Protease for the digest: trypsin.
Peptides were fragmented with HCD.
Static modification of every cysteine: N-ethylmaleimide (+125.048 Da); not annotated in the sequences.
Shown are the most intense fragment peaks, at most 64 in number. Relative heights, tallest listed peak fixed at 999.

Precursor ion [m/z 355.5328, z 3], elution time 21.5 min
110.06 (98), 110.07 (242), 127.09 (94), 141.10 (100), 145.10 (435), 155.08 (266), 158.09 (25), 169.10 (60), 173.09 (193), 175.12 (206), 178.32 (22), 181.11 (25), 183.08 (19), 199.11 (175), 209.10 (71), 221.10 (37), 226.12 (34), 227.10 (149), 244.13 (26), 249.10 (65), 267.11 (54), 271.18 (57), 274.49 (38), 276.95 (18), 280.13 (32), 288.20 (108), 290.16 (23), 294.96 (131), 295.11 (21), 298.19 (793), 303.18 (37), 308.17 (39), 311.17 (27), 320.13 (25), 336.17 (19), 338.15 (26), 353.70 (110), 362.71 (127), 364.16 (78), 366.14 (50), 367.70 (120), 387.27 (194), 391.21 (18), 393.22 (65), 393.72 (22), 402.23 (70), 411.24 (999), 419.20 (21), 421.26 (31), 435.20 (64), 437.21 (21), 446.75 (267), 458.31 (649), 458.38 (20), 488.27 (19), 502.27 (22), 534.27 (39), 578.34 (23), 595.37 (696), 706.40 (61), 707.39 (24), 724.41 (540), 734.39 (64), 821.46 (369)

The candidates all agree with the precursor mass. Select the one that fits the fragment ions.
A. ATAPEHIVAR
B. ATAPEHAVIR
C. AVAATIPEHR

B, which is ATAPEHAVIR.

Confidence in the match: almost certain
Annotation:
- H immonium, 110.07
- int(AP-CO), 141.10
- a2, 145.10
- b2-H2O, 155.08
- y1-NH3, 158.09
- int(AP), 169.10
- b2, 173.09
- y1, 175.12
- int(HA-CO), 181.11
- int(PE-CO), 199.11
- int(HA), 209.10
- b3-H2O, 226.12
- int(PE), 227.10
- b3, 244.13
- int(EH-H2O), 249.10
- int(EH), 267.11
- y2-NH3, 271.18
- y7 3+, 274.49
- y2, 288.20
- y5 2+, 298.19
- int(HAV), 308.17
- int(EHA-H2O), 320.13
- int(EHA), 338.15
- y6-H2O 2+, 353.70
- y6 2+, 362.71
- int(PEH), 364.16
- y3, 387.27
- y7-H2O 2+, 402.23
- y7 2+, 411.24
- int(HAVI), 421.26
- int(APEH), 435.20
- int(EHAV), 437.21
- y8 2+, 446.75
- y4, 458.31
- y9-H2O 2+, 488.27
- int(PEHAV), 534.27
- y5-NH3, 578.34
- y5, 595.37
- y6-H2O, 706.40
- y6, 724.41
- y7, 821.46